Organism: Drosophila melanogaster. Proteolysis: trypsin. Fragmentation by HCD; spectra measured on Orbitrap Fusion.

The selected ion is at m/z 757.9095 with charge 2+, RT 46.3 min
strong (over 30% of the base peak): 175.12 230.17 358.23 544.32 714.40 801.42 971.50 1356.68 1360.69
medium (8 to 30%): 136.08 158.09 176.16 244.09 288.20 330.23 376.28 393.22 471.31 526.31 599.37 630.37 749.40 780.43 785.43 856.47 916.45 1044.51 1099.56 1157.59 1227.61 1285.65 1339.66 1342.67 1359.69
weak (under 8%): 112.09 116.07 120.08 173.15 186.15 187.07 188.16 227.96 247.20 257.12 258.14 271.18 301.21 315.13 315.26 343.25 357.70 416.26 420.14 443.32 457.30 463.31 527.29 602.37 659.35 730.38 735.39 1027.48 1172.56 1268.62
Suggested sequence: [+229.1629]-QLQDAADQQLR
Estimated confidence: 0.99
Modifications: a TMT 6/10/11-plex tag on the N-terminus; Chemical formula: C60[13C]4H108N19[15N]O22; Precursor mass error: -0.5 ppm; Intensity explained: 68%; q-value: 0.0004; From protein: Rootletin, isoform D (Root, Q9VCD1); Protein's organism: Drosophila melanogaster; Neutral mass: 1513.804 Da
Fragment ions: 112.09 (Imm-R-NH3), 158.09 (y_1-NH3), 175.12 (y_1), 187.07 (internal-DA), 230.17 (intact tag), 244.09 (internal-QD), 257.12 (internal-QQ), 271.18 (y_2-NH3), 288.20 (y_2), 315.13 (internal-QDA), 330.23 (a_1), 358.23 (b_1), 416.26 (y_3), 443.32 (a_2), 471.31 (b_2), 526.31 (y_4-H2O), 527.29 (y_4-NH3), 544.32 (y_4), 599.37 (b_3), 659.35 (y_5), 714.40 (b_4), 730.38 (y_6), 749.40 (p-NH3 2+), 785.43 (b_5), 801.42 (y_7), 856.47 (b_6), 916.45 (y_8), 971.50 (b_7), 1027.48 (y_9-NH3), 1044.51 (y_9), 1099.56 (b_8), 1157.59 (y_10), 1227.61 (b_9)